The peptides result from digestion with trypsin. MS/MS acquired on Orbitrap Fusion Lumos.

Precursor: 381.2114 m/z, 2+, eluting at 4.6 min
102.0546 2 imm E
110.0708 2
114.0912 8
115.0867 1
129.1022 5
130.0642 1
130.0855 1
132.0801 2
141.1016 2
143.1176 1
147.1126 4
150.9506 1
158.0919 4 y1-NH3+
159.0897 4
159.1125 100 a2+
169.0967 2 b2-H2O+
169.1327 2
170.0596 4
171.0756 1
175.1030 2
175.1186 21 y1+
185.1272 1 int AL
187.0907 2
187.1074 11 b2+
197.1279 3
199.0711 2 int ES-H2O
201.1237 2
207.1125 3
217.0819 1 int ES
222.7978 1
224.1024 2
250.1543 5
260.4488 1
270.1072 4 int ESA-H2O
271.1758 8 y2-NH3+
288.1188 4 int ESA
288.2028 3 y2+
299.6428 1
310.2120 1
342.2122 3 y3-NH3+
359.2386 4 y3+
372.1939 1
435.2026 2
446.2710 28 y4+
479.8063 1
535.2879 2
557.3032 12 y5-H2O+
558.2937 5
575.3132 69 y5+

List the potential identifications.
1) SVESALR: 95%

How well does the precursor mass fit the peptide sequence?
The theoretical value, m/z 381.2112, yields a relative error of +0.4 ppm.

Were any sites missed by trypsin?
Missed cleavages: none.

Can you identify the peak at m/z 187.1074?
The signal at m/z 187.1074 is annotated b2+: the first 2 residues (SV), charge 1+.